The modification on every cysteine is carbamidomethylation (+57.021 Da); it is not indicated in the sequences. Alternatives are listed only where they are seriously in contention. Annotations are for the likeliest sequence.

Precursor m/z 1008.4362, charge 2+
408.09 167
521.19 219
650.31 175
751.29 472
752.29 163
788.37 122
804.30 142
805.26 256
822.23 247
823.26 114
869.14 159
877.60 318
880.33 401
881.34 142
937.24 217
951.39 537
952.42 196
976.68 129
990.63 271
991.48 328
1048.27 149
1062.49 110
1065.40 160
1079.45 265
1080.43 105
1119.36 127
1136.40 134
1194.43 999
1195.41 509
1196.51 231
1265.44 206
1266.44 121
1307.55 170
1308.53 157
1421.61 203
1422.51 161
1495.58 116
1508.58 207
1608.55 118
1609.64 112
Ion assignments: 408.09 -> y3, 521.19 -> y4, 650.31 -> y5, 751.29 -> y6, 880.33 -> y7, 951.39 -> y8, 1079.45 -> y9, 1194.43 -> y10, 1307.55 -> y11, 1421.61 -> y12, 1508.58 -> y13, 877.60 -> y15 2+, 822.23 -> b7, 937.24 -> b8, 1065.40 -> b9, 1136.40 -> b10, 1265.44 -> b11, 1495.58 -> b13, 1608.55 -> b14, 1062.49 -> y9-NH3, 804.30 -> b7-H2O, 805.26 -> b7-NH3, 1048.27 -> b9-NH3, 1119.36 -> b10-NH3, 752.29 -> y6 iso1, 823.26 -> b7 iso1, 881.34 -> y7 iso1, 952.42 -> y8 iso1, 1080.43 -> y9 iso1, 1195.41 -> y10 iso1, 1266.44 -> b11 iso1, 1308.53 -> y11 iso1, 1422.51 -> y12 iso1, 1609.64 -> b14 iso1
Likeliest peptide: FDMNSNIDQAETEIM[Oxidation]NK 99%
Modifications: oxidation on M15
Share of listed intensity explained: 86%
Bonds covered: 12 of 16
Protein: Uncharacterized protein, isoform D (Dmel\CG31974, M9PDQ9)
Species: Drosophila melanogaster
Measured neutral mass: 2014.858 Da

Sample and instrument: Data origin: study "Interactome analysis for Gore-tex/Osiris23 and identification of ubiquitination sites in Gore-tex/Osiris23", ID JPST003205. Sample species: Drosophila melanogaster. Recorded for this sample: strain: Schneider 2 (S2) cells; material: cultured cells; medium: Sf-900II serum-free medium. Digestion: trypsin. MS2 resolution: low (0.5 m/z tolerance).